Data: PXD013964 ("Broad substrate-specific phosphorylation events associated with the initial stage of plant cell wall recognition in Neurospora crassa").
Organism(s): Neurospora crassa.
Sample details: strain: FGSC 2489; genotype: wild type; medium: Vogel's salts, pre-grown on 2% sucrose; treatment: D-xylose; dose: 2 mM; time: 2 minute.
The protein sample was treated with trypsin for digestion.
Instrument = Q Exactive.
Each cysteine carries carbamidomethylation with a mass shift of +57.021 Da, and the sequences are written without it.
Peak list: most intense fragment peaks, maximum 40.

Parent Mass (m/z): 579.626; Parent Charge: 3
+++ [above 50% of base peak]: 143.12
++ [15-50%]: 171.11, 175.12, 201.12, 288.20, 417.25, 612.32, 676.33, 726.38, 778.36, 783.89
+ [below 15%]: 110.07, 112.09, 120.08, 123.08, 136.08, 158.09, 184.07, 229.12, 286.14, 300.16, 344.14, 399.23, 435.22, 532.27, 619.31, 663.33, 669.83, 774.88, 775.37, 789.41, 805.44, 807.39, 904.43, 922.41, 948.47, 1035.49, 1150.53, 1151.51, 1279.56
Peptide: GIDLDALLDLGSDELR plus a sodium ion in place of a proton (+21.982 Da), site not determined
Match probability: 0.90
Protein's organism: Neurospora crassa | Precursor neutral mass: 1735.856 Da
Identified fragments:
y1	175.12
y2	288.20
y3	417.25
y4	532.27
y5	619.31
y6	676.33
y7	789.41
y12^2+	669.83
y13^2+	726.38
y14^2+	783.89
b2	171.11
b3	286.14
b9	948.47
y1-NH3	158.09
y3-H2O	399.23
y14-H2O^2+	774.88
y14-NH3^2+	775.37
a2	143.12
int(ID-CO)	201.12
int(ID)	229.12
int(LD(na)AL)	435.22
imm. R-NH3	112.09